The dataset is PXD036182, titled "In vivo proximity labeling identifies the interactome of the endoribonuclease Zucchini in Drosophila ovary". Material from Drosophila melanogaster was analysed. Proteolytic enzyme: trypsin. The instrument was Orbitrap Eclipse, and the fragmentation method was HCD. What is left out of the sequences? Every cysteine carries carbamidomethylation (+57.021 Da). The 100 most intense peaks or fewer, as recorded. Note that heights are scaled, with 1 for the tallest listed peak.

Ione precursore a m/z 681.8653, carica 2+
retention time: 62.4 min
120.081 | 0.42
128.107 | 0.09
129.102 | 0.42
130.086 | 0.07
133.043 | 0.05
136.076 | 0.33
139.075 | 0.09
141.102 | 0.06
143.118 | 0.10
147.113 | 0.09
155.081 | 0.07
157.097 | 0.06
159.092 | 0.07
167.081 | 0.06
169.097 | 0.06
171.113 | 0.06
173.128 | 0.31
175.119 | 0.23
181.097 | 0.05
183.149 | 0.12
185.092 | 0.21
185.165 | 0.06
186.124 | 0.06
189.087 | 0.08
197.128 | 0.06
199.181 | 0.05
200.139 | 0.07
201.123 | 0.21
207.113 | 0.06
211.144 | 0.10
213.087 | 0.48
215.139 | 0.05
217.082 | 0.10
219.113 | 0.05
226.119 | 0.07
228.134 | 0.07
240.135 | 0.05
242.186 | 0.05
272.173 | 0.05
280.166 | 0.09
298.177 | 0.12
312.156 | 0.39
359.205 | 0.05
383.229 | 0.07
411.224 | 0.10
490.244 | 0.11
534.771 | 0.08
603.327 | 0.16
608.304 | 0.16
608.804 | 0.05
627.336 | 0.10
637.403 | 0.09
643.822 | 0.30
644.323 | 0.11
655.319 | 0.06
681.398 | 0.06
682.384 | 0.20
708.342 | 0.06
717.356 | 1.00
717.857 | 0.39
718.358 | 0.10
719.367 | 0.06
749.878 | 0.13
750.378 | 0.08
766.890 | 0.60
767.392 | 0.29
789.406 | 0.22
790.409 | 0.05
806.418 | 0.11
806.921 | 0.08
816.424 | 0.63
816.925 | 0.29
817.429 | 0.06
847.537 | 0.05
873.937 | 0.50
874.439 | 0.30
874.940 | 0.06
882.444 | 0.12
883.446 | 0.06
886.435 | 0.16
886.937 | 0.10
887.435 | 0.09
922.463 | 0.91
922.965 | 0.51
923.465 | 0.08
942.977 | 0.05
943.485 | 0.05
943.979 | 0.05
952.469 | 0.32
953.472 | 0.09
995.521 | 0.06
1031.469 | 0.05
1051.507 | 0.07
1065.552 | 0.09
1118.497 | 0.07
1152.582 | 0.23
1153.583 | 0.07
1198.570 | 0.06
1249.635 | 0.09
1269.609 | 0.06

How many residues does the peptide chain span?
The peptide is 11 residues long.

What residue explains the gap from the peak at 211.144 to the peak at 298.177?
Subtraction gives 87.033, which matches the residue mass of serine (S) (87.032).

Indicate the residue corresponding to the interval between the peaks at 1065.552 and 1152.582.
The distance between the peaks is 87.030, which fits the residue mass of serine (S), 87.032.

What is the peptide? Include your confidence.
IPSIYWLMPSR
Probability correct: 99%
Runners-up: -

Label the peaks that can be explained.
136.076 is imm(Y) | 159.092 is imm(W) | 175.119 is y1 | 183.149 is a2 | 211.144 is b2 | 280.166 is b3-H2O | 298.177 is b3 | 359.205 is y3 | 490.244 is y4 | 603.327 is y5 | 789.406 is y6 | 790.409 is y6 isotope | 952.469 is y7 | 953.472 is y7 isotope | 1065.552 is y8 | 1152.582 is y9 | 1153.583 is y9 isotope | 1249.635 is y10

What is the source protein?
ATP synthase subunit a (mt:ATPase6, P00850), residues 31 to 41; the same sequence is also encoded elsewhere (other genes: 10).

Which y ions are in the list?
y1, y3, y4, y5, y6, y7, y8, y9 and y10.

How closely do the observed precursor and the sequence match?
Referenced to the computed m/z of 681.8656, the error is -0.4 ppm.

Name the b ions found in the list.
b2 and b3.